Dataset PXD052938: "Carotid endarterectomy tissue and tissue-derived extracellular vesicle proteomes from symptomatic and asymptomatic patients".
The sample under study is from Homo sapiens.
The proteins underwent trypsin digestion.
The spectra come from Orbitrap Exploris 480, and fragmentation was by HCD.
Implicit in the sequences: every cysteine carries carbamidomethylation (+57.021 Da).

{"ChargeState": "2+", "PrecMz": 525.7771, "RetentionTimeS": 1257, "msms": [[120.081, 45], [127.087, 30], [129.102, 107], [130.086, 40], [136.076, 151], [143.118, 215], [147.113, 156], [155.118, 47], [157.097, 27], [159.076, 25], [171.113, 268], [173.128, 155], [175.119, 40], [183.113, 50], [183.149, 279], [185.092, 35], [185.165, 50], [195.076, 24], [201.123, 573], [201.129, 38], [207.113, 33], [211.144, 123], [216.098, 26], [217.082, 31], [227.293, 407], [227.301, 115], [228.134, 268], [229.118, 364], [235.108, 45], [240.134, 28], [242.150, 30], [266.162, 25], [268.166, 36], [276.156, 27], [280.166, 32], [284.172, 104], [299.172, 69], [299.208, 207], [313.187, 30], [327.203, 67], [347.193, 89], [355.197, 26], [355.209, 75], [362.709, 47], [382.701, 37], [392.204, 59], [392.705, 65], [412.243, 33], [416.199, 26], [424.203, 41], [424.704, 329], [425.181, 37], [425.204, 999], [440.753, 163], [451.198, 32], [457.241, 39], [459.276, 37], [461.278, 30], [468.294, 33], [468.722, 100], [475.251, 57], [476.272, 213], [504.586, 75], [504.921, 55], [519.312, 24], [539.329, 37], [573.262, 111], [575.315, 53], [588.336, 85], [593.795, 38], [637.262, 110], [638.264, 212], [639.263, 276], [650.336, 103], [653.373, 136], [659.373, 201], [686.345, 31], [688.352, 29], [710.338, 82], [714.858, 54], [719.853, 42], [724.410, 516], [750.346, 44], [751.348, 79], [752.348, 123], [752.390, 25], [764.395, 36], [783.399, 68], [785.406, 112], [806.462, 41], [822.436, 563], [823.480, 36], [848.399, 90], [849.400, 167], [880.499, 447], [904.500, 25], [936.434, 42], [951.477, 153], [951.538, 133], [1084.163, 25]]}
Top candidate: VEYAIQAEK
ID confidence: firm
Also possible: none found
Mods: none | Molecular formula: C47H75N11O16 | Precursor error: +0.3 ppm | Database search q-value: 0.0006 | Species: Homo sapiens | Observed mass: 1049.540 Da | Peptide ends: one end was not made by the enzyme
Peak assignments:
* 129.102 = y1-H2O
* 130.086 = y1-NH3
* 136.076 = Imm-Y
* 147.113 = y1
* 201.123 = a2
* 229.118 = b2
* 276.156 = y2
* 313.187 = int AIQ
* 347.193 = y3
* 457.241 = y4-H2O
* 475.251 = y4
* 588.336 = y5
* 659.373 = y6
* 686.345 = b6-H2O
* 822.436 = y7
* 951.477 = y8